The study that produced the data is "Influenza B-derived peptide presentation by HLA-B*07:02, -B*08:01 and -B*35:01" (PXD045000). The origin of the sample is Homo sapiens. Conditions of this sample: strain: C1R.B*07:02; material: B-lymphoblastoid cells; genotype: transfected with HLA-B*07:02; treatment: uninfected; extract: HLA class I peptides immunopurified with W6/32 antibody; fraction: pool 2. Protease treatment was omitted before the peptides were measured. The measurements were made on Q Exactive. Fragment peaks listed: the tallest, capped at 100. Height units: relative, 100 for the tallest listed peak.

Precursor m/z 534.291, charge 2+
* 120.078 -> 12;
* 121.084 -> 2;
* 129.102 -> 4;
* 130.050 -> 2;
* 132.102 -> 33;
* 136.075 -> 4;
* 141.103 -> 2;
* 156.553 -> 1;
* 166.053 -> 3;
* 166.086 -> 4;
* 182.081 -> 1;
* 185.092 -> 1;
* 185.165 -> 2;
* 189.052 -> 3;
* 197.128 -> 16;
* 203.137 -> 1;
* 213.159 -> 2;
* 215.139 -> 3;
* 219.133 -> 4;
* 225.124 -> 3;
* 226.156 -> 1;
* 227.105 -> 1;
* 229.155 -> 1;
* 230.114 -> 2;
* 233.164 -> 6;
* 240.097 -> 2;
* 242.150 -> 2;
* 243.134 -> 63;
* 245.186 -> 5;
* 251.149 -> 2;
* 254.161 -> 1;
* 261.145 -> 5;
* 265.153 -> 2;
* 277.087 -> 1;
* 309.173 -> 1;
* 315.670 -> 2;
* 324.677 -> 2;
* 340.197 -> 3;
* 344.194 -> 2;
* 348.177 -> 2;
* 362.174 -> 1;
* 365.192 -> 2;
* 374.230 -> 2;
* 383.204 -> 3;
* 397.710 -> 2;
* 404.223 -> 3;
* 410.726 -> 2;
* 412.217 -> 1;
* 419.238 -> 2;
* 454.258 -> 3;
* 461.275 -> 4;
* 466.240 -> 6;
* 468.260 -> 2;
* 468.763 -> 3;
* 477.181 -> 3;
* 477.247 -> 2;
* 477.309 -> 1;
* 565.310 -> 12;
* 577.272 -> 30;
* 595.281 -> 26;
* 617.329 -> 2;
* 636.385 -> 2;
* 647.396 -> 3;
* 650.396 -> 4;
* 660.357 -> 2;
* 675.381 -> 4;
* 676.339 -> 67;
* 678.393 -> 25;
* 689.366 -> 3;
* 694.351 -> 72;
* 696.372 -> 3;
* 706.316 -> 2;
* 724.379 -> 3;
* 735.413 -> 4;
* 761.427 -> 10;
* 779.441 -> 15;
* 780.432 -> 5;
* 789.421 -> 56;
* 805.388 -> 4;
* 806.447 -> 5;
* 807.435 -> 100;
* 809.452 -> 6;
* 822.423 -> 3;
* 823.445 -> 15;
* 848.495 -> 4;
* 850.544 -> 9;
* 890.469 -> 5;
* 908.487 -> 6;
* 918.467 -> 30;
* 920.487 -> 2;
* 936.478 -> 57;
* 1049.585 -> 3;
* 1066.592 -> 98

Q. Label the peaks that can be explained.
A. y1 (132.102); int(VL-CO) (185.165); int(VL) (213.159); b2 (227.105); y2-H2O (243.134); int(PR) (254.161); y2 (261.145); b3-H2O (365.192); y3 (374.230); b3 (383.204); b7^2+ (404.223); int(PRPD) (466.240); int(RPDV) (468.260); int(PRPDV) (565.310); b5-H2O (577.272); b5 (595.281); b6-H2O (676.339); int(PRPDVL) (678.393); b6 (694.351); a7 (779.441); b7-H2O (789.421); b7 (807.435); a8 (908.487); b8-H2O (918.467); b8 (936.478)

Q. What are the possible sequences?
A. {"EPRPDVLEL": "99%"}

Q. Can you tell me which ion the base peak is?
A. Identity of m/z 807.435: b7 - the first 7 residues (EPRPDVL), charge 1+.

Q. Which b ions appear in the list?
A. b2, b3, b5, b6, b7 and b8.